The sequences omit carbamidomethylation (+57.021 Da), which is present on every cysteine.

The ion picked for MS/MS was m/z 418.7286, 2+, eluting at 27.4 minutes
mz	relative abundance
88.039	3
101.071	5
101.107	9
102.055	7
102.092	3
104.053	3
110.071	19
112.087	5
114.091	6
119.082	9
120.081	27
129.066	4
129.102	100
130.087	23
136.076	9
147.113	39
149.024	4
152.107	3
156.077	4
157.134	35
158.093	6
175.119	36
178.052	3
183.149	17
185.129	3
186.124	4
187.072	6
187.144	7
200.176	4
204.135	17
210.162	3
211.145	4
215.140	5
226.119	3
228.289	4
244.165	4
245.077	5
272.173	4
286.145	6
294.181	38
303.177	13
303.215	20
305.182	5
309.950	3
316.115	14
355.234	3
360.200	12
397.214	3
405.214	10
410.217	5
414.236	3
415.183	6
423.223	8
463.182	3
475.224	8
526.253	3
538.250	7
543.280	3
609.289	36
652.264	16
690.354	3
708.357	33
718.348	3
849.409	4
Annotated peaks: 147.113 y1 +K; 294.181 y2 +F; 423.223 y3 +E; 538.250 y4 +D; 609.289 y5 +A; 708.357 y6 +V; 414.236 b4; 543.280 b5 +E; 129.102 y1-H2O; 130.087 y1-NH3; 405.214 y3-H2O; 210.162 b2-H2O; 211.145 b2-NH3; 526.253 b5-NH3; 101.107 a1; 200.176 a2; 410.217 precursor-NH3++; 316.115 internal-ADE; 415.183 internal-VADE; 463.182 internal-ADEF; 88.039 immonium D; 102.055 immonium E; 120.081 immonium F
Candidates:
1. KVADEFK [99%]
Modifications: none | Precursor error: -1.6 ppm | Matched intensity: 54% | Bond coverage: 6 of 6 | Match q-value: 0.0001 | Protein: V-type proton ATPase subunit C (692828, Q2F673) | Species: Bombyx mori

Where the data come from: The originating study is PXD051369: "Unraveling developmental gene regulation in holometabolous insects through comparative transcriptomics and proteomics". organism=Bombyx mori. The sample: material: whole animal; time: egg, freshly laid (white); stage: egg. For digestion, trypsin was used. The mass spectrometer used was Orbitrap Exploris 480, with HCD as the fragmentation method.